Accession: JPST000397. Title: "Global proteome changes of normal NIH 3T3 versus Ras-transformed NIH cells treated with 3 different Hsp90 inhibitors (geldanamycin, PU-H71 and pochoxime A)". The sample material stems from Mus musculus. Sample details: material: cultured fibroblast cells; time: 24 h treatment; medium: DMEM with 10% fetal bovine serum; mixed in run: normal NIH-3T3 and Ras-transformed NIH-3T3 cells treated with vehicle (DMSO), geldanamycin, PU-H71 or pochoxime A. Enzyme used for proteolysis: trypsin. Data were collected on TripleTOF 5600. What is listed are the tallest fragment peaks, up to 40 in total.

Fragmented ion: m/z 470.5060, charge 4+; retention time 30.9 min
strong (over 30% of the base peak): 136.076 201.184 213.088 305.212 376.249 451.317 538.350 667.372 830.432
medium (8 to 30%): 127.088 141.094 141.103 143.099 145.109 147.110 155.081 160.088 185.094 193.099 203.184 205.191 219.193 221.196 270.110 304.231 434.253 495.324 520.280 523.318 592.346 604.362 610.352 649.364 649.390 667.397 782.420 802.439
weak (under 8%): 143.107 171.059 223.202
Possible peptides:
* [iTRAQ8plex]-AFSGYLGPDESK[iTRAQ8plex] [99%]
Modifications: an iTRAQ 8-plex tag on the N-terminus and an iTRAQ 8-plex tag on K12
Error: -1.9 ppm
Share of listed intensity explained: 71%
Bond coverage: 9 of 11
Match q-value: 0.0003
Protein: S-formylglutathione hydrolase (Esd, Q9R0P3)
Organism: Mus musculus
Precursor neutral mass: 1877.995 Da
Residues the ladder does not order: L6-P8
Labelled peaks:
b1 376.25
immonium Y 136.08
b4 667.37
y1 451.32
intact tag 305.21
b5 830.43
y2 538.35
internal PD 213.09
internal GPD 270.11
b2 523.32
a5 802.44
b4-H2O 649.36
internal GP-CO 127.09
y3 667.40
b3 610.35
a2 495.32
y4 782.42
internal GP 155.08
b3-H2O 592.35
internal PD-CO 185.09